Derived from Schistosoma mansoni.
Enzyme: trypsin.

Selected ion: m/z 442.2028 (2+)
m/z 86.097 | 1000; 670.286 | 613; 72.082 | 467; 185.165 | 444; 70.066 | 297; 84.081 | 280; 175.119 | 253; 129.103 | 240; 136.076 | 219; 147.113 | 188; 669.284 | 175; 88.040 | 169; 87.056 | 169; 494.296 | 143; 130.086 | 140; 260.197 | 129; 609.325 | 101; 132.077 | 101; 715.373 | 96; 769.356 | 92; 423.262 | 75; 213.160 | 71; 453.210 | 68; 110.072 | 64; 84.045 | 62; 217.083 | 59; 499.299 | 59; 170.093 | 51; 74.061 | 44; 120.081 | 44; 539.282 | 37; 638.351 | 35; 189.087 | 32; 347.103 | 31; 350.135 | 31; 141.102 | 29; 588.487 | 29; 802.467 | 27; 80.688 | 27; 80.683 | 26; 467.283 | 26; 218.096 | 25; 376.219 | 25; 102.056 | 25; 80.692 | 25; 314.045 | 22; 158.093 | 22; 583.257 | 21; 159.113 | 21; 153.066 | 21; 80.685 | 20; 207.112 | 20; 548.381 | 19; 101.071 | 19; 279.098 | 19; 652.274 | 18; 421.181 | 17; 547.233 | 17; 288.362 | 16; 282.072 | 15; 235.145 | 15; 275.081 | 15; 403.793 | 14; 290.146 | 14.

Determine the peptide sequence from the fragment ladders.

Precursor m/z 442.2028 at 2+ works out to 882.391 Da neutral mass.

y series, reading in from the C-terminus, initial value water plus a proton (19.018):
y1 147.113: +128.095 = K
y2 260.197: +113.084 = L/I
y3 423.262: +163.065 = Y
y4 494.296: +71.034 = A
y5 609.325: +115.029 = D
y6 769.356: +160.031 = C(+57.02)
How far from the last y ion to MH+? 114.04 = N

This spectrum was matched to NC(cam)DAYLK, which has a computed mass of 882.391 Da. Note that the steps do not separate L from I.

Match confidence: confident
Marked peaks: [(84.081, "immonium K-NH3"), (86.097, "immonium L/I"), (87.056, "a1"), (88.040, "immonium D"), (129.103, "y1-H2O"), (130.086, "y1-NH3"), (136.076, "immonium Y"), (147.113, "y1"), (260.197, "y2"), (275.081, "b2"), (347.103, "internal C(cam)DA"), (350.135, "internal DAY"), (423.262, "y3"), (494.296, "y4"), (609.325, "y5"), (769.356, "y6")]